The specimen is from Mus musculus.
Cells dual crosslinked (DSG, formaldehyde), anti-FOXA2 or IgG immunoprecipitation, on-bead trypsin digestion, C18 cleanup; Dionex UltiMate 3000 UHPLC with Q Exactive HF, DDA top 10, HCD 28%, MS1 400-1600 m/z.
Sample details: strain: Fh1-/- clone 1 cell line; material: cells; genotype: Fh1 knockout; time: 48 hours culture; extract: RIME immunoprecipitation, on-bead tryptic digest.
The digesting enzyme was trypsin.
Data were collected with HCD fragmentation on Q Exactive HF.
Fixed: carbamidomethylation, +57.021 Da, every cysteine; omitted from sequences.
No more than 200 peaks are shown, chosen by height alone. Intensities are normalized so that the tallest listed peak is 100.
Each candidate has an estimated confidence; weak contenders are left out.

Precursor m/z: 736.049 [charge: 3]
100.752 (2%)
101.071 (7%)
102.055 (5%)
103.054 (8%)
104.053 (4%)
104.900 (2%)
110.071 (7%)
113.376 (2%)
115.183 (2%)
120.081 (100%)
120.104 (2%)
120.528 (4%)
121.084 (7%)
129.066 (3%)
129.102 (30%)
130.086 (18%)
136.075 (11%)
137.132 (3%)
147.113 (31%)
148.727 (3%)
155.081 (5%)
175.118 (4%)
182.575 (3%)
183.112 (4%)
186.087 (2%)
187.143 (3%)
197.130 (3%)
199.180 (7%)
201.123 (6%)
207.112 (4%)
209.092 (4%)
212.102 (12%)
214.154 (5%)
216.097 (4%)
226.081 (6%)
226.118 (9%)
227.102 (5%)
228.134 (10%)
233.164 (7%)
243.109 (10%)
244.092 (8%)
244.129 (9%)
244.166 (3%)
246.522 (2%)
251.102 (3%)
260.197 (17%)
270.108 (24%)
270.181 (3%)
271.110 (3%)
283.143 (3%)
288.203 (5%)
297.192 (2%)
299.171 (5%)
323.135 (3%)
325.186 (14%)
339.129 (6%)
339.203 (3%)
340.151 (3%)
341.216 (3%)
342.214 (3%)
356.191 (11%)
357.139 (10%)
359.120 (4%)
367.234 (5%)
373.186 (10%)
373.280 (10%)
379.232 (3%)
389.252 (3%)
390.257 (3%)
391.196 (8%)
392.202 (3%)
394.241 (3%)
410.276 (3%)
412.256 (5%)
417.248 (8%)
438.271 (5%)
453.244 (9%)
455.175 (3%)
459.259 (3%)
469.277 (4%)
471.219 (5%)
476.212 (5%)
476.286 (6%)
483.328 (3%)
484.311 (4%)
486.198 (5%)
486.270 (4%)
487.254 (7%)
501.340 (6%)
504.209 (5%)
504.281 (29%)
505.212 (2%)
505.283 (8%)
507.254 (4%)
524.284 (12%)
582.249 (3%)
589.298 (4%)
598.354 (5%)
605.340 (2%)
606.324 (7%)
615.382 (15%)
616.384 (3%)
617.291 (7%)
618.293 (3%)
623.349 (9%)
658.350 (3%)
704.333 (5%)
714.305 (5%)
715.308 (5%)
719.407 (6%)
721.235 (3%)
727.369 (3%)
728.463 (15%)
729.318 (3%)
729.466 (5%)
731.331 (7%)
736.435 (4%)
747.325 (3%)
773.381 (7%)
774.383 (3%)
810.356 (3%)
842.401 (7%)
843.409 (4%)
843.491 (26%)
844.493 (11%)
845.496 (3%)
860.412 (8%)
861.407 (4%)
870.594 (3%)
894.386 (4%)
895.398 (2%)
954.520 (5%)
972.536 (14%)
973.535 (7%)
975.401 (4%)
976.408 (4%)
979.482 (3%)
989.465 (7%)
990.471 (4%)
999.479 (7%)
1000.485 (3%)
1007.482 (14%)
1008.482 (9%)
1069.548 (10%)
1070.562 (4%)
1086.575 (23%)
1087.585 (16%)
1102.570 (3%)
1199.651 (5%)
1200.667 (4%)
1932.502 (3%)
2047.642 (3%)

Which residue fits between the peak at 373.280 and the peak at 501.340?
The spacing comes out at 128.060. That corresponds to glutamine (Q), residue mass 128.059.

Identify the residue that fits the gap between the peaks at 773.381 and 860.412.
With a residue mass of 87.032, serine (S) matches the gap of 87.031.

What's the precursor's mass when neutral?
It is 2205.125 Da, since (m/z − 1.00728) × 3 gives that value.

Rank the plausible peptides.
DKFLPGDSFLNEDLNQLIK
Posterior probability: 0.99
Next best: none found

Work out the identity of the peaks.
101.071: immonium Q
102.055: immonium E
120.081: immonium F
121.084: immonium F isotope
129.102: y1-H2O
130.086: y1-NH3
147.113: y1
155.081: int PG
187.143: y3++
216.097: int NE-CO
226.081: int NE-H2O
226.118: b2-H2O
227.102: b2-NH3
228.134: int LN
243.109: int NQ
244.092: int NE
244.129: b2
260.197: y2
270.108: int PGD
271.110: int PGD isotope
356.191: int LNQ
357.139: int PGDS
359.120: int NED
373.186: b3-H2O
373.280: y3
389.252: int KFL
391.196: b3
392.202: b3 isotope
469.277: int LNQL
471.219: int DLNQ
476.286: a4
483.328: y4-H2O
484.311: y4-NH3
486.270: b4-H2O
487.254: b4-NH3
501.340: y4
504.209: int PGDSF
504.281: b4
505.212: int PGDSF isotope
505.283: b4 isotope
598.354: y5-NH3
615.382: y5
616.384: y5 isotope
617.291: int PGDSFL
618.293: int PGDSFL isotope
658.350: b6
728.463: y6
729.466: y6 isotope
731.331: b13-NH3++
773.381: b7
774.383: b7 isotope
842.401: b8-H2O
843.409: b8-H2O isotope
843.491: y7
844.493: y7 isotope
845.496: y7 2nd isotope
860.412: b8
954.520: y8-H2O
972.536: y8
973.535: y8 isotope
979.482: a9
989.465: b9-H2O
990.471: b9-H2O isotope
1007.482: b9
1008.482: b9 isotope
1069.548: y9-NH3
1086.575: y9
1087.585: y9 isotope
1199.651: y10

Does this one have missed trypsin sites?
1, after K2.

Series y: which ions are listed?
y1, y2, y3, y4, y5, y6, y7, y8, y9 and y10.

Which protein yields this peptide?
Nucleolar complex protein 3 homolog (Noc3l, Q8VI84), residues 758 to 776.